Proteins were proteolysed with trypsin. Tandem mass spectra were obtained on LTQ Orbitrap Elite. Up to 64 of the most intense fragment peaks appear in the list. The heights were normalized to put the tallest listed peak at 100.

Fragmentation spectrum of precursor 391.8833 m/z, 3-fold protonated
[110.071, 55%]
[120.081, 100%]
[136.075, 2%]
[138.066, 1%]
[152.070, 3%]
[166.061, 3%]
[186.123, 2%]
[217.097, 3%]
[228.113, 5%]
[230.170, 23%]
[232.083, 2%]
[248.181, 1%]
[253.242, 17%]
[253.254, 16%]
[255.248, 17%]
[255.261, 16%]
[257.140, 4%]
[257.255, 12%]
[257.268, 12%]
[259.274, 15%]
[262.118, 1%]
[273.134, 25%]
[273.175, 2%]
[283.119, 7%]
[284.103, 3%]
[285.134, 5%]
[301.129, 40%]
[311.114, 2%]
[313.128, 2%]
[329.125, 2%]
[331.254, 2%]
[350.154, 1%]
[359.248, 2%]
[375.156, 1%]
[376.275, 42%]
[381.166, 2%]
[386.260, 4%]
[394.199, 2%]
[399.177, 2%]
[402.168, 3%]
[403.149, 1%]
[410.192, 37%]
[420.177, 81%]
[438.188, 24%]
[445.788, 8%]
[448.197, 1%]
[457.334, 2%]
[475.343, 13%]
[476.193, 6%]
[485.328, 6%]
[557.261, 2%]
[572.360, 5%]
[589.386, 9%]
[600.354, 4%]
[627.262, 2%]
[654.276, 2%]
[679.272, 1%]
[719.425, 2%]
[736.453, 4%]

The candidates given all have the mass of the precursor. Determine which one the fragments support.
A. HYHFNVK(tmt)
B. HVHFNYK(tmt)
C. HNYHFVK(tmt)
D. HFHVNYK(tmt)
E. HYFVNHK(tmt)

Select A (HYHFNVK(tmt)). Ion types: b and y; matched: 7 for A, 1 for B, 3 for C, 2 for D and 3 for E.

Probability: 99%
Annotated peaks: {"120.081": "immonium F", "420.177": "b3-H2O", "110.071": "immonium H", "376.275": "y1", "301.129": "b2", "410.192": "a3", "273.134": "a2", "438.188": "b3", "230.170": "intact tag", "475.343": "y2", "589.386": "y3", "283.119": "b2-H2O", "572.360": "y3-NH3", "285.134": "int. HF", "257.140": "int. HF-CO", "736.453": "y4", "457.334": "y2-H2O", "399.177": "int. HFN", "136.075": "immonium Y", "719.425": "y4-NH3", "359.248": "y1-NH3", "262.118": "int. FN", "448.197": "int. YHF", "350.154": "b5++"}